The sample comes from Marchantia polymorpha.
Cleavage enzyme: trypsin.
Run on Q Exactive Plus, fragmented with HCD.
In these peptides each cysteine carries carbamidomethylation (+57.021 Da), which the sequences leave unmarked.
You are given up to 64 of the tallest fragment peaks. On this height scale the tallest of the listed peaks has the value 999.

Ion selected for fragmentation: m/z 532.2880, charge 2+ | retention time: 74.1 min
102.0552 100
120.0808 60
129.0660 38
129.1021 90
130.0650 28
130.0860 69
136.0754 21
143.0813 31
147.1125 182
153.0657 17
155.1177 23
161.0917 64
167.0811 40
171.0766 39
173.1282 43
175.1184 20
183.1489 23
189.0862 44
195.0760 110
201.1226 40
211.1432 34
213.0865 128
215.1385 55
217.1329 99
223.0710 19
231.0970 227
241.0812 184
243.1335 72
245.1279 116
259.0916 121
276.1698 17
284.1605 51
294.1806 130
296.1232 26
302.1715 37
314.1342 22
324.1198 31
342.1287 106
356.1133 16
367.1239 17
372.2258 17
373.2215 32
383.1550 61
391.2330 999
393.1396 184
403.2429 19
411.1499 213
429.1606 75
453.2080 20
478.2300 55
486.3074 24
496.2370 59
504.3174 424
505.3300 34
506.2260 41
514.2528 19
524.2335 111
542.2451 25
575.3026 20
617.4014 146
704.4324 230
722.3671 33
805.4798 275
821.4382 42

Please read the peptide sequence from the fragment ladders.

The precursor, m/z 532.2880 with charge state 2+, has neutral mass 1062.561 Da.

y series read C-terminus first; origin at water plus a proton (19.018):
y1 147.1125: +128.0947 = K
y2 294.1806: +147.0681 = F
y3 391.2330: +97.0524 = P
y4 504.3174: +113.0844 = L/I
y5 617.4014: +113.0840 = L/I
y6 704.4324: +87.0310 = S
y7 805.4798: +101.0474 = T
From the final y ion to the whole peptide (MH+): 258.09 = a mass that would fit E + E

The steps fix [258.09 Da]TSLLPFK, where a mass stands for residues that they leave open. I and L are not distinguished.

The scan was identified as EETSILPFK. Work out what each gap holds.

258.09: EE, 258.085 by calculation
Its calculated mass is 1062.560 Da, and the precursor gives 1062.561.

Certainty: confident
Identified fragments: 102.0552 -> a1 | 120.0808 -> imm. F | 129.1021 -> y1-H2O | 130.0860 -> y1-NH3 | 147.1125 -> y1 | 161.0917 -> int(TS-CO) | 171.0766 -> int(TS-H2O) | 173.1282 -> int(SI-CO) | 183.1489 -> int(LP-CO) | 189.0862 -> int(TS) | 201.1226 -> int(SI) | 211.1432 -> int(LP) | 217.1329 -> int(PF-CO) | 231.0970 -> a2 | 241.0812 -> b2-H2O | 245.1279 -> int(PF) | 259.0916 -> b2 | 276.1698 -> y2-H2O | 284.1605 -> int(TSI-H2O) | 294.1806 -> y2 | 302.1715 -> int(TSI) | 342.1287 -> b3-H2O | 373.2215 -> y3-H2O | 391.2330 -> y3 | 403.2429 -> y7++ | 429.1606 -> b4-H2O | 486.3074 -> y4-H2O | 504.3174 -> y4 | 542.2451 -> b5-H2O | 617.4014 -> y5 | 704.4324 -> y6 | 805.4798 -> y7